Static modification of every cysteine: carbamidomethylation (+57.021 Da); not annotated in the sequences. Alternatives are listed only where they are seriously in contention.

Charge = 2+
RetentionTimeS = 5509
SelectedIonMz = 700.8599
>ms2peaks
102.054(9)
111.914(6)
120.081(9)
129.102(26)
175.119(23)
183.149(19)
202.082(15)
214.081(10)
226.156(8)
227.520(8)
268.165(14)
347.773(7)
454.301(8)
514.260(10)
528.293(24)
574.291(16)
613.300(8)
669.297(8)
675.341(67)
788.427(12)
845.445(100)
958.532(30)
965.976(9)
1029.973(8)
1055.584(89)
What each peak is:
175.12: y1 +R
574.29: y5
675.34: y6 +T
788.43: y7 +I
845.45: y8 +G
958.53: y9 +L
1055.58: y10 +P
528.29: y10^2+
613.30: b7
214.08: b3-18
202.08: int SN
268.17: int PLG
Interpretation: GSSNPLGITGNLDR
Match confidence: high, 99%
Mods: none
Chemical formula: C57H97N19O22
Theoretical neutral mass: 1399.7056 Da
Share of listed intensity explained: 75%
Bonds covered: 7 of 13
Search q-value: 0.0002
Peptide ends: one end was not made by the enzyme

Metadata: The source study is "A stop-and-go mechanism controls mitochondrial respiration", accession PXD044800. The sample material stems from Saccharomyces cerevisiae. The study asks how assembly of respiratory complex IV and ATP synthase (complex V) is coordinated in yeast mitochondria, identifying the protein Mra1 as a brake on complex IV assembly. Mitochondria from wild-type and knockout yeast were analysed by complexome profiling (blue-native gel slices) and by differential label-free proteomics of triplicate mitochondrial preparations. Recorded for this sample: material: mitochondria. Proteolytic enzyme: trypsin. Spectra were acquired on Orbitrap Exploris 480.